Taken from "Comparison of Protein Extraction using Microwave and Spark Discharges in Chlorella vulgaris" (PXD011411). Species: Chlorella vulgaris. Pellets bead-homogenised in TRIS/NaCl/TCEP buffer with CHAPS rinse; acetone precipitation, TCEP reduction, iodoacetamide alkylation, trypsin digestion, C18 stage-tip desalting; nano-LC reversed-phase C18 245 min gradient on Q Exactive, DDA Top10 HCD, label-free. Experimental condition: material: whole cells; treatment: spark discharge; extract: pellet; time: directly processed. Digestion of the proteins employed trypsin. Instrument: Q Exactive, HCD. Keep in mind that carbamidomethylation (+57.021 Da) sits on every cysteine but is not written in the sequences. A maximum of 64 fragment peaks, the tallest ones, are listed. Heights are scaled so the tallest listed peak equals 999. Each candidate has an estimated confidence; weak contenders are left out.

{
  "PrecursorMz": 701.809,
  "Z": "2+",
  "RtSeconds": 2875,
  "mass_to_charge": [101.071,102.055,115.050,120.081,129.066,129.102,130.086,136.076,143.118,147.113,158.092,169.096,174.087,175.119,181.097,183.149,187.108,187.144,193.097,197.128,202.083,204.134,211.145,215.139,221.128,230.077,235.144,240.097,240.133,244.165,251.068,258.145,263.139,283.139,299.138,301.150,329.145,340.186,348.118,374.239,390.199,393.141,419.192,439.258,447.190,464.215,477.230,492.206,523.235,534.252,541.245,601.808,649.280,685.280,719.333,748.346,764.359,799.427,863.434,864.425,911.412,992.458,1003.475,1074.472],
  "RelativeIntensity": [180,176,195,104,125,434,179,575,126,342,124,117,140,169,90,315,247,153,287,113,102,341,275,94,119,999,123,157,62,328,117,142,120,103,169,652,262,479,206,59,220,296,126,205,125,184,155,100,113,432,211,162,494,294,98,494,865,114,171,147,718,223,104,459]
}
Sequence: GGDVYYVDGSGEGK
Conf.: 0.99
Monoisotopic mass: 1401.6048 Da
Backbone bonds with an ion: 11 of 13
Species: Chlorella vulgaris
Order taken from the database: G11-E12
Fragment annotation: 147.113 is y1, 204.134 is y2, 390.199 is y4, 477.230 is y5, 534.252 is y6, 649.280 is y7, 748.346 is y8, 911.412 is y9, 1074.472 is y10, 115.050 is b2, 230.077 is b3, 329.145 is b4, 492.206 is b5, 129.102 is y1-H2O, 130.086 is y1-NH3, 187.108 is y2-NH3, 202.083 is a3, 301.150 is a4, 464.215 is a5, 235.144 is int(VY-CO), 263.139 is int(VY), 102.055 is immonium E, 136.076 is immonium Y